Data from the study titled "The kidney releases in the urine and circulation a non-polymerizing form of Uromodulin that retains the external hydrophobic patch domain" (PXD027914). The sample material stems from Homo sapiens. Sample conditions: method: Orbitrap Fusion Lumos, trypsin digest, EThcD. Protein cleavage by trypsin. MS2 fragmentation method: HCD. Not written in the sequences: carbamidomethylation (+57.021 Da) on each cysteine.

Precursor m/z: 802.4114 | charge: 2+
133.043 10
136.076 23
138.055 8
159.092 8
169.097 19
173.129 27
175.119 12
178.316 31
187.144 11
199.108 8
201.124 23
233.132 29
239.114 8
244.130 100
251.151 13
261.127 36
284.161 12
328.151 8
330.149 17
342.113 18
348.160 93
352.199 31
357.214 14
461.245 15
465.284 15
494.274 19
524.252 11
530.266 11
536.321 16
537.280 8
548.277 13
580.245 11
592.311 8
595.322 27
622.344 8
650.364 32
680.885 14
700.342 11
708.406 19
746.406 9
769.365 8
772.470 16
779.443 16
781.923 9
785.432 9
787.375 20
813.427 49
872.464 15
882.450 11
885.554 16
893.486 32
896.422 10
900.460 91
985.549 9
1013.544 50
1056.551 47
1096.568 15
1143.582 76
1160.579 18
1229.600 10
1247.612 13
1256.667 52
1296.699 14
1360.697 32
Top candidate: SLM(+15.99)LSYNAITHLPAG 0.99
PTMs: oxidation on M3; Elemental formula: C71H114N18O22S; Mass error: +0.4 ppm; Share of listed intensity explained: 60%; Cleavages seen: 11 of 14
Labelled peaks:
immonium Y	136.08
int PA	169.10
a2	173.13
b2	201.12
int LM(+15.99)-CO	233.13
int TH	239.11
y3	244.13
int HL	251.15
int LM(+15.99)	261.13
b3-CH4SO	284.16
b3-H2O	330.15
b3	348.16
int ITH	352.20
y4	357.21
b4	461.25
int ITHL	465.28
y5	494.27
b5-H2O	530.27
b5	548.28
y6	595.32
y7	708.41
y8	779.44
y9	893.49
b8	896.42
y10	1056.55
y11	1143.58
b11-H2O	1229.60
b11	1247.61
y12	1256.67
b12-CH4SO	1296.70
b12	1360.70